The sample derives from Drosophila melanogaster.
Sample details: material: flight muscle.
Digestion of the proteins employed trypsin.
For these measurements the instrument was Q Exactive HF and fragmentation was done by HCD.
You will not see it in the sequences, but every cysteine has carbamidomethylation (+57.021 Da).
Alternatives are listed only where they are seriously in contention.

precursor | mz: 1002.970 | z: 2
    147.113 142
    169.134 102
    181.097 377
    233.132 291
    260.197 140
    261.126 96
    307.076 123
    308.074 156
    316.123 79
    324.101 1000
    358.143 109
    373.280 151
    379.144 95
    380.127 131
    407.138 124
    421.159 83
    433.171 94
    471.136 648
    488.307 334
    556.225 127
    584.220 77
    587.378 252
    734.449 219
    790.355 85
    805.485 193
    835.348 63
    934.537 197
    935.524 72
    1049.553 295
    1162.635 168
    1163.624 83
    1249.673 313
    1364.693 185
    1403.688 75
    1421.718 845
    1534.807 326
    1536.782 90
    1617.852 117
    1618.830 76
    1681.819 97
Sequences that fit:
1) YCM(+15.99)IGDSLDEAFVDLIK [very high, 99%]
Elemental formula: C88H137N19O30S2
Calculated monoisotopic mass: 2003.9220 Da
Protein: Tropomyosin-1, isoforms 33/34 (Tm1, P49455)
Protein's organism: Drosophila melanogaster
Assigned peaks: b2 at 324.101, y13 at 1421.718, b3 at 471.136, y4 at 488.307, y14 at 1534.807, y11 at 1249.673, y9 at 1049.553, M(+15.99)I-CO internal at 233.132, y5 at 587.378, y6 at 734.449, y8 at 934.537, y7 at 805.485, y12 at 1364.693, y10 at 1162.635, CM(+15.99) internal at 308.074, y3 at 373.280, y1 at 147.113, y2 at 260.197, a4 at 556.225, b3-CH4SO at 407.138, y15 at 1681.819, M(+15.99)I internal at 261.126, CM(+15.99)I internal at 421.159, b4 at 584.220, y13-H2O at 1403.688